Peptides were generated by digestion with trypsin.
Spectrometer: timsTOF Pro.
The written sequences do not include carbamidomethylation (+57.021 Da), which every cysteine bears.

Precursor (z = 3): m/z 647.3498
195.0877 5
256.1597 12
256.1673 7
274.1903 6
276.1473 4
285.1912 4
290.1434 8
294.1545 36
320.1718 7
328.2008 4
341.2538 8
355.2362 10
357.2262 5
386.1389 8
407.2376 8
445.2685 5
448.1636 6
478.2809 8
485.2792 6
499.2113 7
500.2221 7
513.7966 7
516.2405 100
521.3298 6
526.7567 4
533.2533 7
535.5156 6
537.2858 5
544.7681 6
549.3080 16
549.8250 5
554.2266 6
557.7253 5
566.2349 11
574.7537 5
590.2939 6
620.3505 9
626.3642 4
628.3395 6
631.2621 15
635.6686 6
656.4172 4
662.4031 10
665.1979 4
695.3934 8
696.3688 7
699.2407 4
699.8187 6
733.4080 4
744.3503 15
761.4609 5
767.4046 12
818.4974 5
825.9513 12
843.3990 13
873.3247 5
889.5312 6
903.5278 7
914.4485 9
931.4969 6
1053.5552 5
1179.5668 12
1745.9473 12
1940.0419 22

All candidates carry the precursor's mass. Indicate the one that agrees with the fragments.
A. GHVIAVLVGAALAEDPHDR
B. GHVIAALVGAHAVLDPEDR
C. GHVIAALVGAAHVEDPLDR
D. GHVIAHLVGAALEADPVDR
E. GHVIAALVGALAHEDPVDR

The answer is GHVIAALVGAHAVLDPEDR, option B.

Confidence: 0.99
Assigned peaks:
195.0877  b2
256.1673  internal-IAA
276.1473  b3-H2O
290.1434  y2
294.1545  b3
355.2362  internal-VIAA
407.2376  b4
445.2685  b10²⁺
478.2809  b5
499.2113  y4-NH3
513.7966  b11²⁺
516.2405  y4
549.3080  b6
590.2939  y11²⁺
628.3395  y18³⁺
631.2621  y5
662.4031  b7
696.3688  y13²⁺
744.3503  y6
761.4609  b8
767.4046  y15²⁺
818.4974  b9
825.9513  b17²⁺
889.5312  b10
914.4485  y8
1179.5668  y11
1745.9473  y17
1940.0419  precursor